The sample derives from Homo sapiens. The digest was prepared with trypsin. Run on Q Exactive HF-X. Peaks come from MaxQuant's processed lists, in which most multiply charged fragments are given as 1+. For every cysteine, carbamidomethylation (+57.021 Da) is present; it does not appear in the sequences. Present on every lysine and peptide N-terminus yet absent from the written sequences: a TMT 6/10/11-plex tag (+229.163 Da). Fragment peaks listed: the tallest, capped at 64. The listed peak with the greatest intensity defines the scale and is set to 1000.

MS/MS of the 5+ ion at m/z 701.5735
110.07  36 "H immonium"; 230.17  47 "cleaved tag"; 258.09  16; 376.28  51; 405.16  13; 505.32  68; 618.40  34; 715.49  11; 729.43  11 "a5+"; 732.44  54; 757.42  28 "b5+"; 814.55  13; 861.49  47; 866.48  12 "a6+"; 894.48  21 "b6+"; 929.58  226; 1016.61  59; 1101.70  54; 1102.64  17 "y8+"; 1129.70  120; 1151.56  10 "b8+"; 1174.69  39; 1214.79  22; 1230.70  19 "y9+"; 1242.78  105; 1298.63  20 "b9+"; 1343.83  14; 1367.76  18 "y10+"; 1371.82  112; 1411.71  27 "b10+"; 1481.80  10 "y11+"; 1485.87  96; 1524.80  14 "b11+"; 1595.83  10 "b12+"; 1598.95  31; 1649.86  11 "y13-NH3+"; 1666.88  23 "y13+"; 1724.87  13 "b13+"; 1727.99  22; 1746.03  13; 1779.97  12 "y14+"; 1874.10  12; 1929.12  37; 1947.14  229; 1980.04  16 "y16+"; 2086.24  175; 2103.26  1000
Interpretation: WVGGQHPCFIIAEIGQNHQGDLDVAKR
Certainty: good
Elemental formula: C150[13C]8H245N43[15N]2O43S | Mass error: +0.4 ppm | Explained intensity: 12% | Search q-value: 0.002 | Taxon: Homo sapiens